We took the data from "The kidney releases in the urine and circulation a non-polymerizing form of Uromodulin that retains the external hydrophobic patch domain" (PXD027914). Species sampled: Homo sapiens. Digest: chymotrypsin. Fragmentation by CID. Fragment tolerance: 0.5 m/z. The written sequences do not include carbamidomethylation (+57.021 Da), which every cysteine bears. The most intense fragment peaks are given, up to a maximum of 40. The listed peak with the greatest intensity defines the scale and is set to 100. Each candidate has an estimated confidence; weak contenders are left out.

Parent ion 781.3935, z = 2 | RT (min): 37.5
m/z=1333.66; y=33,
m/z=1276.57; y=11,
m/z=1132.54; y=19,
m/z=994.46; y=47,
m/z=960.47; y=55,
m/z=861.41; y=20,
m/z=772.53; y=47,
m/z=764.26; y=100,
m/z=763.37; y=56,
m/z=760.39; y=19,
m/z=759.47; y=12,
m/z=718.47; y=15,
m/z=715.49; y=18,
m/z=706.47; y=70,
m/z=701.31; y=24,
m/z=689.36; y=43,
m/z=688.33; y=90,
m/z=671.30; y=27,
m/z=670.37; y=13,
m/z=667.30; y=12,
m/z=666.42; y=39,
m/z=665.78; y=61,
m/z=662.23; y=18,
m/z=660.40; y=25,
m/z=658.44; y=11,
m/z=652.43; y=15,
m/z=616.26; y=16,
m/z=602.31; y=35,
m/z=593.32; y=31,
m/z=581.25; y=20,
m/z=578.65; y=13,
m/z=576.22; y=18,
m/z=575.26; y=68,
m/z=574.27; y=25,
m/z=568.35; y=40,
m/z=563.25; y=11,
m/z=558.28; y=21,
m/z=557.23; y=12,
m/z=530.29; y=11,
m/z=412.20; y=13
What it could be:
1) TVRDCKSFPGGAGPL (0.90)
Modified residues: only the fixed ones | Monoisotopic mass: 1560.7719 Da | Precursor error: +0.4 ppm | Explained intensity: 17% | Backbone bonds with an ion: 5 of 14 | Protein match: Ephrin type-A receptor 1 (EPHA1, P21709) | Residues: 102-116 | Neutral mass: 1560.772 Da | Order not fixed by the main ion series: T1-K6, P9-A12, P14-L15
Peaks accounted for:
568.35,y7
715.49,y8
760.39,b6
772.53,precursor-H2O++
994.46,b8
1276.57,b12
1333.66,b13